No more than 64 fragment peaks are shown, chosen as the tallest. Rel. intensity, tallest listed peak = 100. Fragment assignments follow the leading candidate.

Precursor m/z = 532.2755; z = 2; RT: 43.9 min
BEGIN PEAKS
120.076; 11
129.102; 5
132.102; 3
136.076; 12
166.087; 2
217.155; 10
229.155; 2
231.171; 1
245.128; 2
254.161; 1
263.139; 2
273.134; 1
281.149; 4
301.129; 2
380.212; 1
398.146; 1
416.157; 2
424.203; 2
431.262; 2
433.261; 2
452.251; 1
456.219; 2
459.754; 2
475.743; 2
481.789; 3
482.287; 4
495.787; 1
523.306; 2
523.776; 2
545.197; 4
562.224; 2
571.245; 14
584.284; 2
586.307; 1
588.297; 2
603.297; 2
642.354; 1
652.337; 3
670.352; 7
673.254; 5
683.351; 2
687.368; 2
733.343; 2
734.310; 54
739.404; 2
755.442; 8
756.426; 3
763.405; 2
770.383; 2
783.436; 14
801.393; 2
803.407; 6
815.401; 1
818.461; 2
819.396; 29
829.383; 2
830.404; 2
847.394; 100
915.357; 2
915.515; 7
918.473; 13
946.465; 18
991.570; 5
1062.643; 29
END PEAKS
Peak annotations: 217.155 -> y(2) +VV | 254.161 -> b(2) +RP | 456.219 -> b(4) +SD | 571.245 -> b(5) +D | 734.310 -> b(6) +Y | 847.394 -> b(7) +L | 424.203 -> b(7)^2 | 946.465 -> b(8) +V | 829.383 -> b(7)-18 | 819.396 -> a(7) | 918.473 -> a(8) | 136.076 -> imm. Y
Assignment: RPSDDYLVV
Confidence: secure
Not ruled out: none
Modifications: none
Monoisotopic mass: 1062.5346 Da
Matched intensity: 59%
Bond coverage: 6 of 8
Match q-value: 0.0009
Taxon: Homo sapiens

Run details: This sample is of Homo sapiens origin. Experimental condition: strain: C1R.B*07:02; material: B-lymphoblastoid cells; genotype: transfected with HLA-B*07:02; treatment: uninfected; extract: HLA class I peptides immunopurified with W6/32 antibody; fraction: pool 8. Which protease was used? None; the peptides were measured undigested. Which instrument? Q Exactive.